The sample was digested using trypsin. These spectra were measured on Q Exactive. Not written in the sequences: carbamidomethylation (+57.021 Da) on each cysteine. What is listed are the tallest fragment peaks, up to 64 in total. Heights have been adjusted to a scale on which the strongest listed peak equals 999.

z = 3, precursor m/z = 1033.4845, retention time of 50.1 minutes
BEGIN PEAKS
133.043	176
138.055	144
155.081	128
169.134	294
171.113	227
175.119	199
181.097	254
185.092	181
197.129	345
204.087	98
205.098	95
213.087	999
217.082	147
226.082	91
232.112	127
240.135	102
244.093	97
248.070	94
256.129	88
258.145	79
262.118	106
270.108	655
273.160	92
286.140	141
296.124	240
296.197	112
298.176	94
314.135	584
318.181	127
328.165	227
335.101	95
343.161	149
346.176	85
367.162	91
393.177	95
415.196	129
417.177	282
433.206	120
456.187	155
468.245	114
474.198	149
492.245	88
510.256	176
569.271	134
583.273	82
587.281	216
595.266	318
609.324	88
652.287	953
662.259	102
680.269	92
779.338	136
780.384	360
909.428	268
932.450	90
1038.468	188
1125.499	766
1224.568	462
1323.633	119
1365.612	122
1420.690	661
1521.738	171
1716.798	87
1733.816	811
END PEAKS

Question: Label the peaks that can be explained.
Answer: y1 at 175.119; y4 at 595.266; y5 at 652.287; y6 at 780.384; y7 at 909.428; y8 at 1038.468; y9 at 1125.499; y10 at 1224.568; y11 at 1323.633; y12 at 1420.690; y13 at 1521.738; y15 at 1733.816; b2 at 171.113; b3 at 318.181; b6 at 587.281; b9 at 932.450; b13 at 1365.612; y15-NH3 at 1716.798; b6-H2O at 569.271; internal GP at 155.081; internal VP-CO at 169.134; internal PD-CO at 185.092; internal VP at 197.129; internal GF at 205.098; internal PD at 213.087; internal DT at 217.082; internal EK-H2O at 240.135; internal SC at 248.070; internal EK at 258.145; internal GFG at 262.118; internal GPD at 270.108; internal DPT-H2O at 296.124; internal PVV at 296.197; internal TPV at 298.176; internal DPT at 314.135; internal PTF-H2O at 328.165; internal SSC at 335.101; internal PTF at 346.176; internal GPDP at 367.162; internal FGPD at 417.177; internal PTFS at 433.206; internal PDTPV at 510.256; internal PDTPVV at 609.324; internal PTFSSC at 680.269; immonium C(cam) at 133.043

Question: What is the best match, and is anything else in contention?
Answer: IGFGPDPTFSSCVPDTPVVSEEKGPCYR, 0.99

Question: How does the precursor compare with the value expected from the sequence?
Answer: Error +5.0 ppm vs. calculated m/z 1033.4793.

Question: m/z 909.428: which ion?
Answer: The peak at m/z 909.428 is the ion y7, which here means the last 7 residues (EKGPCYR), charge 1+.

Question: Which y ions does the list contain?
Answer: y1, y4, y5, y6, y7, y8, y9, y10, y11, y12, y13 and y15.